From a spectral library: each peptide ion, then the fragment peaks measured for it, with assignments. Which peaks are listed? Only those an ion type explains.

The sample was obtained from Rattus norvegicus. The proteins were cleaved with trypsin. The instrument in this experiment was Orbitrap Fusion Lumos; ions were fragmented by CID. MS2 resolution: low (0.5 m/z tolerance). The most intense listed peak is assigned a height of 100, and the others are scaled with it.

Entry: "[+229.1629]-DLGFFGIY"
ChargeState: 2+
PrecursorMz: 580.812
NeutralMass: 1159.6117
masses: [182.10, 352.18, 498.22, 499.25, 515.31, 571.85, 662.39, 809.45, 866.50, 979.57]
heights: [6.9, 4.7, 6.1, 14.6, 7.3, 47.8, 19.2, 16.4, 100.0, 41.1]
ion: ["y1", "y3", "b3-NH3", "y4", "b3", "prec-H2O++", "b4", "b5", "b6", "b7"]
Match probability: 99%

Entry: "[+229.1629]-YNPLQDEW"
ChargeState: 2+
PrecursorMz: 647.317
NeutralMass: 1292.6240
masses: [205.17, 431.17, 449.14, 489.25, 507.24, 559.20, 577.22, 604.37, 638.35, 717.42, 787.40, 845.50, 960.47, 1089.55]
heights: [13.3, 9.3, 22.7, 7.5, 34.9, 7.2, 16.2, 7.4, 74.9, 39.1, 30.4, 73.2, 13.8, 100.0]
ion: ["y1", "y3-H2O", "y3", "b2-H2O", "b2", "y4-H2O", "y4", "b3", "prec-H2O++", "b4", "y6", "b5", "b6", "b7"]
Match probability: 99%